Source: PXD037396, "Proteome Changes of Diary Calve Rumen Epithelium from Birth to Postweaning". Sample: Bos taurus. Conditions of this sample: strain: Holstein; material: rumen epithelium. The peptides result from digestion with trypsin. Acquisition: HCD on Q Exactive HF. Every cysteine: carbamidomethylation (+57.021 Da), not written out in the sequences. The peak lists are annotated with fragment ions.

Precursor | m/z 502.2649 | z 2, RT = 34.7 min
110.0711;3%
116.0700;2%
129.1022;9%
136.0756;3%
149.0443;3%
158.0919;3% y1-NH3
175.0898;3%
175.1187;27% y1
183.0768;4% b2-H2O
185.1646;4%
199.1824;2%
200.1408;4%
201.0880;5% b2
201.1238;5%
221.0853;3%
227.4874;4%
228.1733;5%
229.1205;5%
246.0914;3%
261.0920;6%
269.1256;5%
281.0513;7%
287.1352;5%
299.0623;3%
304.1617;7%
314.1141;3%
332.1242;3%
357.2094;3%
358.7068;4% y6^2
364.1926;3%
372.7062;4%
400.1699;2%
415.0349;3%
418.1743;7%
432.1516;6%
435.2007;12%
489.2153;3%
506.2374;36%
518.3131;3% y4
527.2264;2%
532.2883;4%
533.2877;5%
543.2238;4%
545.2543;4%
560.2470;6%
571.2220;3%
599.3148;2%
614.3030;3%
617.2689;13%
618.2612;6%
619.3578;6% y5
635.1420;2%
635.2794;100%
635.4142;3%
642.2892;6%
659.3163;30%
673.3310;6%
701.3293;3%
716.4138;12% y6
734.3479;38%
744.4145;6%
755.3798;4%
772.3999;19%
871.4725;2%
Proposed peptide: (+42.01)-ASSPTVLMR, fairly high
PTMs: acetylation on the N-terminus
Monoisotopic mass: 1002.5168 Da
Mass error: -1.6 ppm
Matched intensity: 12%
Organism: Bos taurus
Measured neutral mass: 1002.515 Da
Order not fixed by the main ion series: A1-S2, V6-M8
Looks chimeric with: VKEGMNIVEAMER/3 at m/z 502.59, with y2 = 304.16; y3 = 435.20; y4 = 506.24; y5 = 635.28; b6 = 659.32; y6 = 734.35; b7 = 772.40; b8 = 871.47